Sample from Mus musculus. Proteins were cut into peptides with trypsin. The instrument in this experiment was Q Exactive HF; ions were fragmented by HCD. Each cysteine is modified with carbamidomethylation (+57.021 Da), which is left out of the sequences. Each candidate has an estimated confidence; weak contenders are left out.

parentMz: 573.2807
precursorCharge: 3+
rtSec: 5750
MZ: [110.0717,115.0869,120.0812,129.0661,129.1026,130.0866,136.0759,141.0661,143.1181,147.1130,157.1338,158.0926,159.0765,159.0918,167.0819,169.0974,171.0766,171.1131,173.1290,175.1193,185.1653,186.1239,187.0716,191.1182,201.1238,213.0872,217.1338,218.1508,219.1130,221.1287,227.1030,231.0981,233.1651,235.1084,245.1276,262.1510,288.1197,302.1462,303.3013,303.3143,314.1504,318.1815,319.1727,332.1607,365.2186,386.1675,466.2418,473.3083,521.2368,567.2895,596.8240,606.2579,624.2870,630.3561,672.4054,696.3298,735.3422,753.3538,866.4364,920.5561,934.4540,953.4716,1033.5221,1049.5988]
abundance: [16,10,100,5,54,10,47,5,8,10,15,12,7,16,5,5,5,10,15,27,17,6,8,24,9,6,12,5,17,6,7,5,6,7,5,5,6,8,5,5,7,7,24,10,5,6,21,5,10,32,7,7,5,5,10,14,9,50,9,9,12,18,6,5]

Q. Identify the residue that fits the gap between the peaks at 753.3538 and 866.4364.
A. Taking the difference yields 113.0826, in agreement with leucine or isoleucine (L/I), residue mass 113.0841.

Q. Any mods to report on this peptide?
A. Nope.

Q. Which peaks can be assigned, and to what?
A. Imm-F 120.08, y7 753.35, Imm-Y 136.08, y5 567.29, y1 175.12, y3 319.17, y4 466.24, y9 953.47, SL-CO internal 173.13, y6 696.33, y1-NH3 158.09, LG internal 171.11, b4 521.24, PFS internal 332.16, y7-H2O 735.34, SL internal 201.12, y8 866.44, GE internal 187.07, LG-CO internal 143.12, y3-NH3 302.15, PFS-H2O internal 314.15, GE-CO internal 159.08, FS internal 235.11, GET internal 288.12, ET-H2O internal 213.09, y2 262.15, y2-NH3 245.13, ET internal 231.10

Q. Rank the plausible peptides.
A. YKDNPFSLGETFGSR 0.98

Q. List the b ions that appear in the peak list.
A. b4.